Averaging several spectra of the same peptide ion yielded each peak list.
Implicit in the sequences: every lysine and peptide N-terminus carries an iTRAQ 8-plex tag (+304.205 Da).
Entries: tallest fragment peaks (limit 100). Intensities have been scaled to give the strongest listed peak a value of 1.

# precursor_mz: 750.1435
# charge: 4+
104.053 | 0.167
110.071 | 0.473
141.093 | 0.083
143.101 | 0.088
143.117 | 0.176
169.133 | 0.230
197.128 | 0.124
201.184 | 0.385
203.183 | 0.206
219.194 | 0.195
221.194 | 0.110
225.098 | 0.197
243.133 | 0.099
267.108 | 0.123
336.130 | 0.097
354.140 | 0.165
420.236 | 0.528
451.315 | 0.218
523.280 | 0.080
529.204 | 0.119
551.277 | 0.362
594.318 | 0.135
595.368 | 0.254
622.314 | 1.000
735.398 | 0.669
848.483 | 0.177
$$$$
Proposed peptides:
  DMAIIAMGIEIESHEFDPVGSK (fairly high)
Formula: C118[13C]14H213N31[15N]2O41S2
Cleavages seen: 7 of 21
Protein's organism: Arabidopsis thaliana
Order not shown by the fragments: A6-V19, G20-S21
Peak identities:
622.314 b3
735.398 b4
420.236 b1
110.071 immonium H
551.277 b2
595.368 y3
169.133 int PV-CO
451.315 y1
225.098 int SH
848.483 b5
104.053 immonium M
354.140 int ESH
594.318 a3
197.128 int PV
267.108 int HE
529.204 int HEFD
243.133 int IE
336.130 int ESH-H2O
523.280 a2

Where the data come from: Species sampled: Arabidopsis thaliana. The fragments were produced by HCD.